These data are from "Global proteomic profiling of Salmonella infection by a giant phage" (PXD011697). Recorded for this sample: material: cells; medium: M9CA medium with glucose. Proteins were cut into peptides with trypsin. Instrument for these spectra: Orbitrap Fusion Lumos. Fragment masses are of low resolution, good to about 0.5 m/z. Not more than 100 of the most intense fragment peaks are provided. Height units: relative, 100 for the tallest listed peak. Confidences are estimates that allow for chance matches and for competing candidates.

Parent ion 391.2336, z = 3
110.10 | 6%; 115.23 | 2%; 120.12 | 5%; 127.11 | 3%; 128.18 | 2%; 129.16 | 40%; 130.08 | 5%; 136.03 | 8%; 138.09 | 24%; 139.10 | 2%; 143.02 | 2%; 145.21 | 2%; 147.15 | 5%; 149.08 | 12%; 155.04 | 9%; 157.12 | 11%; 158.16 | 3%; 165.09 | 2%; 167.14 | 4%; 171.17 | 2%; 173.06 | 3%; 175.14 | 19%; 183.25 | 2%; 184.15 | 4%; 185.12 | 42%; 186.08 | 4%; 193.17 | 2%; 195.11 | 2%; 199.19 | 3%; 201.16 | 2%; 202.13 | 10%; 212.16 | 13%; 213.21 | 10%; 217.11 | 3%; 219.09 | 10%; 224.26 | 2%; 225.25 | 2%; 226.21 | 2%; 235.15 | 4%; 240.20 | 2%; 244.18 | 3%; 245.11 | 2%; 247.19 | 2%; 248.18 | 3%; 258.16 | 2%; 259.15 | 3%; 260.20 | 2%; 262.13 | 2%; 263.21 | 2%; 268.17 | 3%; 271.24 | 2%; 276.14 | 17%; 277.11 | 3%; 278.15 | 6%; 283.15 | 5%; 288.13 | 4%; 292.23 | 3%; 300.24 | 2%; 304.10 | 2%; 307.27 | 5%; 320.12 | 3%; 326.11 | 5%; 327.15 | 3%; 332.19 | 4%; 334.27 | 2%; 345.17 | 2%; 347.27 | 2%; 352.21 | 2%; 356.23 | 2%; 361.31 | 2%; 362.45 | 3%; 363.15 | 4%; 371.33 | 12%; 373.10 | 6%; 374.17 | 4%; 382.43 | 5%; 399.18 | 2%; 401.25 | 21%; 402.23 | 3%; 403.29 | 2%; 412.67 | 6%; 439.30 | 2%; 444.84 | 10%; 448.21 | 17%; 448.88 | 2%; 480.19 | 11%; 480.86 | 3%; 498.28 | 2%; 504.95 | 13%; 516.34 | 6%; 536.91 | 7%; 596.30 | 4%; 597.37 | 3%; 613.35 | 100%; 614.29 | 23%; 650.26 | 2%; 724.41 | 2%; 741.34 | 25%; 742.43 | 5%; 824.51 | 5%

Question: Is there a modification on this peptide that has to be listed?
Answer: Yes. Mods: oxidation on M4.

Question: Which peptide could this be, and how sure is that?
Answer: VLAM(ox)KPDIIR (prob. 0.99)

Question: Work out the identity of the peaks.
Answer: y1 175.14, y2 288.13, y3 401.25, y4 516.34, y5 613.35, y6 741.34, y6^2 371.33, y7^2 444.84, y8^2 480.19, y1-18 157.12, y4-18 498.28, a2 185.12, y3 iso1 402.23, y5 iso1 614.29, y6 iso1 742.43

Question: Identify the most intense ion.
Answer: Ion: y5. m/z: 613.35. Corresponds to the last 5 residues (PDIIR), charge 1+.